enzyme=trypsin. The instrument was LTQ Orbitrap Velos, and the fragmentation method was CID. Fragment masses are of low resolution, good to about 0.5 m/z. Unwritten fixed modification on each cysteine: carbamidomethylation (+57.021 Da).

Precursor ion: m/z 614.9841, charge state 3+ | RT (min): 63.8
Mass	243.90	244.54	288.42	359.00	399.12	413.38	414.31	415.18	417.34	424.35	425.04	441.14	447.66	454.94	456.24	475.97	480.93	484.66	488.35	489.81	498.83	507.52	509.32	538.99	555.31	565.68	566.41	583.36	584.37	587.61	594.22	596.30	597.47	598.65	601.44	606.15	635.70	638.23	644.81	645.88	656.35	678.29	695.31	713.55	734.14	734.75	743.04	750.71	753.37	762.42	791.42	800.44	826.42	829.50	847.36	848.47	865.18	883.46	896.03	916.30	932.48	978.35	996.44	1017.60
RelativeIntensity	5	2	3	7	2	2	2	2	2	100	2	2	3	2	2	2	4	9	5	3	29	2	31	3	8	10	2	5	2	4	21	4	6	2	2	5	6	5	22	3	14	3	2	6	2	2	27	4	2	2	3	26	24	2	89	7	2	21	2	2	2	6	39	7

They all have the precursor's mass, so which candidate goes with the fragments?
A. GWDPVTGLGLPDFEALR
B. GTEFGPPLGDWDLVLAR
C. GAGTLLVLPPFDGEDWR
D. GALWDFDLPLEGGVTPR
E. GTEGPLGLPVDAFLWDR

Choice A (GWDPVTGLGLPDFEALR).

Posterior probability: 0.99
Labelled peaks: 288.42 [y2], 424.35 [y7 2+], 456.24 [b4], 480.93 [y8 2+], 488.35 [y4], 498.83 [b10 2+], 509.32 [y9 2+], 555.31 [b5], 565.68 [y10 2+], 594.22 [y11 2+], 638.23 [b6-H2O], 644.81 [y12 2+], 656.35 [b6], 695.31 [b7-H2O], 713.55 [b7], 743.04 [y14 2+ or b14 2+], 800.44 [y15 2+], 826.42 [b8], 829.50 [y7-H2O], 847.36 [y7], 848.47 [y7 isotope], 883.46 [b9], 996.44 [b10], 1017.60 [y9]